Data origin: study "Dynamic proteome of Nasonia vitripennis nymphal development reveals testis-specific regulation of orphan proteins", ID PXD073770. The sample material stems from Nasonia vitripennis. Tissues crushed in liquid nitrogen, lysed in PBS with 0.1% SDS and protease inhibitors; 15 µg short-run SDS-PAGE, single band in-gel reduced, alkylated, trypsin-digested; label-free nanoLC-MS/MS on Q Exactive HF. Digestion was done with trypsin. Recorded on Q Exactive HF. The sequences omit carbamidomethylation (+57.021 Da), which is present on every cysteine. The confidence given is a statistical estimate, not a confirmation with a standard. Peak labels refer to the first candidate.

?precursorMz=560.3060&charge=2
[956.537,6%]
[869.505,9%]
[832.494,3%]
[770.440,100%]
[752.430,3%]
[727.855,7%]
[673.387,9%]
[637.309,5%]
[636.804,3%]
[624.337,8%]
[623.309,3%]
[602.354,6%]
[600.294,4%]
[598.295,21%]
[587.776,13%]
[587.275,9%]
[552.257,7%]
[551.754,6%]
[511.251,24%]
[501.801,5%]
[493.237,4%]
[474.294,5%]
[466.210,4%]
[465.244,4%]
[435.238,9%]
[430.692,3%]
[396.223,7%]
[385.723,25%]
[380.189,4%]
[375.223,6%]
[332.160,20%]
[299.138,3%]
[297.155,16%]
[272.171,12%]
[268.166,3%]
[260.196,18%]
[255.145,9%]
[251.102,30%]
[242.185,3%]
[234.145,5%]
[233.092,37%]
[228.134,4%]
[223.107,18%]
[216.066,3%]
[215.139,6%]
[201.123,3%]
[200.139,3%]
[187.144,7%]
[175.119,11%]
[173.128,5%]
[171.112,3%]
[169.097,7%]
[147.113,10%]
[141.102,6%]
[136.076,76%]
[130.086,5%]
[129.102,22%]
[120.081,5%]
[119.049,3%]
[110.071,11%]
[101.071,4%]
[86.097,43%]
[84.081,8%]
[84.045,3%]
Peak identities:
147.113  y1
260.196  y2
375.223  y3
474.294  y4
602.354  y5
673.387  y6
770.440  y7
385.723  y7^2+
869.505  y8
956.537  y9
251.102  b2
129.102  y1-H2O
130.086  y1-NH3
242.185  y2-H2O
752.430  y7-H2O
233.092  b2-H2O
332.160  b3-H2O
223.107  a2
141.102  int. PA-CO
169.097  int. PA
200.139  int. QV-CO
228.134  int. QV
268.166  int. VPA
297.155  int. PAQ
396.223  int. VPAQ
511.251  int. PAQVD
624.337  int. PAQVDL
84.045  imm. Q-NH3
84.081  imm. K-NH3
86.097  imm. L/I
101.071  imm. Q
136.076  imm. Y
Sequence: YSVPAQVDLK [99%]
PTMs: none; Molecular formula: C51H82N12O16; Calculated mass: 1118.5972 Da; Bond coverage: 9 of 9; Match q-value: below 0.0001; Order not shown by the fragments: none